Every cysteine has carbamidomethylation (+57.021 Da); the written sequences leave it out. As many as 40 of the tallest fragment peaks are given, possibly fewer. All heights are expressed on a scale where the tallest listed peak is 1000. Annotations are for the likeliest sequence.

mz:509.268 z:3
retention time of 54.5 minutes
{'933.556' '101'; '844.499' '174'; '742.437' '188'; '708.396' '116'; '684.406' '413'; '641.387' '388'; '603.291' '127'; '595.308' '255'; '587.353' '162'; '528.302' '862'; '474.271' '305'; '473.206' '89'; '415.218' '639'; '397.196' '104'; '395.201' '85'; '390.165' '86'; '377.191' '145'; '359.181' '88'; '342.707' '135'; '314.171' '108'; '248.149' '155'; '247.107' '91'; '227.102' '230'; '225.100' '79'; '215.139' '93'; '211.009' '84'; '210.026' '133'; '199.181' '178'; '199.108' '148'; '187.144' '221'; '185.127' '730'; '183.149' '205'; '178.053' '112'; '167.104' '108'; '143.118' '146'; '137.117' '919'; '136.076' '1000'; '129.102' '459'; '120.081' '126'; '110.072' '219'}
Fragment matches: y1 +R(+10) 185.127, y2 +E 314.171, y3 +T 415.218, y4 +L 528.302, y5 +L 641.387, y6 +T 742.437, b3 +EK(+8)E 395.201, y3-H2O++ 199.108, b2-H2O 248.149, b3-H2O 377.191, b5-H2O 603.291, int(TL-CO) 187.144, int(TL) 215.139, int(EP) 227.102, int(PEY) 390.165, immonium Y 136.076
Assignment: EK(+8)EPEYTLLTER(+10) 0.99
Modified residues: a heavy SILAC label on K2 and a heavy SILAC label on R12
Explained intensity: 52%
Protein: Double-stranded RNA-binding protein Staufen homolog 1 (STAU1, O95793)
Organism: Homo sapiens
Residues the ladder does not order: E1-E3, P4-Y6

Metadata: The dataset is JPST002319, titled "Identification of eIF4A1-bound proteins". In terms of species, the sample is from Homo sapiens. Sample details: strain: HEK293; material: cells; extract: streptavidin pulldown; silac mix: light naive cells vs heavy SBP-tagged eIF4A1-expressing cells. Enzyme: trypsin. The measurements were made on Q Exactive.